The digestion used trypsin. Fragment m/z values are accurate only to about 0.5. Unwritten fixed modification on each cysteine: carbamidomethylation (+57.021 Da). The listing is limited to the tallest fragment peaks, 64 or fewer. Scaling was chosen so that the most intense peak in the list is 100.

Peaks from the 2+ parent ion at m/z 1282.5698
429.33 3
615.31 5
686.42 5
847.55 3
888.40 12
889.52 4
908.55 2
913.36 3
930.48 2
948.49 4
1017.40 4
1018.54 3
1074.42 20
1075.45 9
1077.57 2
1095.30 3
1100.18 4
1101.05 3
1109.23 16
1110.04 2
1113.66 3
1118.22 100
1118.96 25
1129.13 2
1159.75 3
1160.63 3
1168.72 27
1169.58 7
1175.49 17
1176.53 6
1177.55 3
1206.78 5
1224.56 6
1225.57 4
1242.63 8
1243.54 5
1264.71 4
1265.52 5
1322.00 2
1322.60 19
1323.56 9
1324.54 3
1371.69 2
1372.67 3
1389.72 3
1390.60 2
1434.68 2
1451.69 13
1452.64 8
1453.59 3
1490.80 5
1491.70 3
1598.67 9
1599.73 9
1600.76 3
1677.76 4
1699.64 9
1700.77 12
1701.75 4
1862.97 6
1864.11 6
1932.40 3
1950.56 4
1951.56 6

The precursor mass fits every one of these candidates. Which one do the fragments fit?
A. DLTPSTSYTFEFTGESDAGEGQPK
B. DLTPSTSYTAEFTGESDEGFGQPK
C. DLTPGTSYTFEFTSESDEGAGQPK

Select A (DLTPSTSYTFEFTGESDAGEGQPK).

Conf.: almost certain
Peak annotations:
ion	m/z
y4	429.33
y7	686.42
y9	888.40
y9 M+1	889.52
b9-H2O	948.49
y10	1017.40
y10 M+1	1018.54
y11	1074.42
y11 M+1	1075.45
y21-H2O++	1109.23
b10	1113.66
y21++	1118.22
y22++	1168.72
y12	1175.49
y12 M+1	1176.53
b11-H2O	1224.56
b11-H2O M+1	1225.57
b11	1242.63
b11 M+1	1243.54
y13	1322.60
y13 M+1	1323.56
b12-H2O	1371.69
b12	1389.72
b12 M+1	1390.60
y14-NH3	1434.68
y14	1451.69
y14 M+1	1452.64
b13	1490.80
b13 M+1	1491.70
y15	1598.67
y15 M+1	1599.73
y16	1699.64